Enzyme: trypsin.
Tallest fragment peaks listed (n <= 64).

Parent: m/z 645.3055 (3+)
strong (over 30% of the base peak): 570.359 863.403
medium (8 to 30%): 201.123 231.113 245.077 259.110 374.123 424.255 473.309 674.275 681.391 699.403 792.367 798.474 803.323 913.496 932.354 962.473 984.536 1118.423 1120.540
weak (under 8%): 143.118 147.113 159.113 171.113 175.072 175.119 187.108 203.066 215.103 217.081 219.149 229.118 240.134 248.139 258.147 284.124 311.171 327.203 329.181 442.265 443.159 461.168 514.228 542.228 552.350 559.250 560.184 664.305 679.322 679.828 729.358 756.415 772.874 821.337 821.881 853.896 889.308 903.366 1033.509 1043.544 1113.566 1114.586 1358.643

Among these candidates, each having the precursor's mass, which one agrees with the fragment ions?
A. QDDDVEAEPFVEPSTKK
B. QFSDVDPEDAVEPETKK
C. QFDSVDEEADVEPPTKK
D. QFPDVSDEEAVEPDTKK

C - QFDSVDEEADVEPPTKK. Count of matched b and y ions: 1 for A, 2 for B, 10 for C and 1 for D.

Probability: 0.99
Annotated peaks:
ion	m/z
y1	147.113
internal-SV-CO	159.113
internal-DS-CO	175.072
internal-SV	187.108
internal-VE-CO	201.123
internal-DS	203.066
internal-VD	215.103
internal-DE-CO	217.081
internal-VE	229.118
internal-DE	245.077
a2	248.139
b2-NH3	259.110
internal-PTK	327.203
internal-PPTK	424.255
b4-NH3	461.168
y4	473.309
y5-H2O	552.350
b5-H2O	559.250
y5	570.359
b6-H2O	674.275
y12^2	679.322
y6-H2O	681.391
y6	699.403
y7	798.474
b7-H2O	803.323
b7	821.337
y8	913.496
b8-H2O	932.354
y9	984.536
y10	1113.566
b10-H2O	1118.423
Probably mixed in: GLSAVAQC[Carbamidomethyl]ESLR/2 at m/z 645.83, with b2 171.113, y1 175.119, b4 329.181, y5 664.305, y6 792.367, y7 863.403, y8 962.473, y9 1033.509, y10 1120.540